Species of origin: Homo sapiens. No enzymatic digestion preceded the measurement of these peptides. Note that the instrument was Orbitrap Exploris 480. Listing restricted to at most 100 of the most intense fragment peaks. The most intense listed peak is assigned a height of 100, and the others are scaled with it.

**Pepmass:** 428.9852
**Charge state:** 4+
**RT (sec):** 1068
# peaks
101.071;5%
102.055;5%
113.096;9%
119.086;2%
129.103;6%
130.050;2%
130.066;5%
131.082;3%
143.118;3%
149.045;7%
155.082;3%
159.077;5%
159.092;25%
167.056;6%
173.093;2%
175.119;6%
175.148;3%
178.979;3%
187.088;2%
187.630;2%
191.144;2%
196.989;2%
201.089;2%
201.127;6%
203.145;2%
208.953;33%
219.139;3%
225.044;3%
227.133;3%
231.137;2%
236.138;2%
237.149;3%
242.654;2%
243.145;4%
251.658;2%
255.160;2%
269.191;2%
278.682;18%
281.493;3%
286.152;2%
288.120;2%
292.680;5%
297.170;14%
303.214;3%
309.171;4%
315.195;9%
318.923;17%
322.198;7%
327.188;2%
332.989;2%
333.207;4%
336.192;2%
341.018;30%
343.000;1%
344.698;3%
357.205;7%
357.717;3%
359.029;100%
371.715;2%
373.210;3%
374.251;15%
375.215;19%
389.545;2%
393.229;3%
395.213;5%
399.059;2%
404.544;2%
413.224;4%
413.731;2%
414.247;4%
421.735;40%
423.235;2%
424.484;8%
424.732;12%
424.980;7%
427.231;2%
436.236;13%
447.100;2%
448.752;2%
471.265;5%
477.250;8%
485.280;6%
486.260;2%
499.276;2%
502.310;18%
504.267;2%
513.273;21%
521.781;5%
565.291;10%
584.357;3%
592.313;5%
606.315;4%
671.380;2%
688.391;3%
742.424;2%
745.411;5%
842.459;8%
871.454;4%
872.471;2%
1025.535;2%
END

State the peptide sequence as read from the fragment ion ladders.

Taking the precursor at m/z 428.9852 with its charge of 4+, we get a neutral mass of 1711.912 Da.

y ions, from the C-terminus, starting at water plus a proton (19.018):
y1 175.119: +156.101 = R
y2 303.214: +128.095 = K
y3 374.251: +71.037 = A
y4 502.310: +128.059 = Q
y5 688.391: +186.081 = W
y6 745.411: +57.020 = G
y7 842.459: +97.048 = P
Gap between the last y ion and the whole peptide (MH+): 870.46 = an open gap

b series, read from the N-terminus, starting from a proton (1.007):
b2 286.152: +285.145 = a gap that could be E + R, or V + W
b3 414.247: +128.095 = K
b4 471.265: +57.018 = G
b5 584.357: +113.092 = L/I
b6 671.380: +87.023 = S
b7 742.424: +71.044 = A
b8 871.454: +129.030 = E
b10 1025.535: +154.081 = a gap that could be G + P

Putting the steps together: (285.145 Da)KGLSAEPGWQAKR. This is not a full sequence. L is written for L/I.

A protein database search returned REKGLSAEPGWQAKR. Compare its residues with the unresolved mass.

285.145: RE, 285.144 by calculation
The whole peptide comes to 1711.912 Da, against 1711.912 measured.

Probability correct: 0.99
Annotated peaks: 101.071 (imm(Q)), 102.055 (imm(E)), 131.082 (int(SA-CO)), 155.082 (int(PG)), 159.077 (int(SA)), 159.092 (imm(W)), 173.093 (int(AE-CO)), 175.119 (y1), 187.630 (y3²⁺), 201.089 (int(AE)), 227.133 (b4-H2O²⁺), 236.138 (b4²⁺), 243.145 (y4-NH3²⁺), 251.658 (y4²⁺), 281.493 (y7³⁺), 286.152 (b2), 288.120 (int(SAE)), 292.680 (b5²⁺), 303.214 (y2), 327.188 (b6-H2O²⁺), 336.192 (b6²⁺), 344.698 (y5²⁺), 371.715 (b7²⁺), 373.210 (y6²⁺), 374.251 (y3), 404.544 (b11³⁺), 413.224 (y7-NH3²⁺), 414.247 (b3), 421.735 (y7²⁺), 424.484 (precursor-H2O⁴⁺), 424.732 (precursor-NH3⁴⁺), 424.980 (precursor-NH3⁴⁺ 13C), 427.231 (b8-H2O²⁺), 436.236 (b8²⁺), 471.265 (b4), 477.250 (y8-H2O²⁺), 485.280 (y4-NH3), 486.260 (y8²⁺), 502.310 (y4), 504.267 (b10-H2O²⁺), 513.273 (b10²⁺), 521.781 (y9²⁺), 565.291 (y10²⁺), 584.357 (b5), 606.315 (b11²⁺), 671.380 (b6), 688.391 (y5), 742.424 (b7), 745.411 (y6), 842.459 (y7), 871.454 (b8), 1025.535 (b10)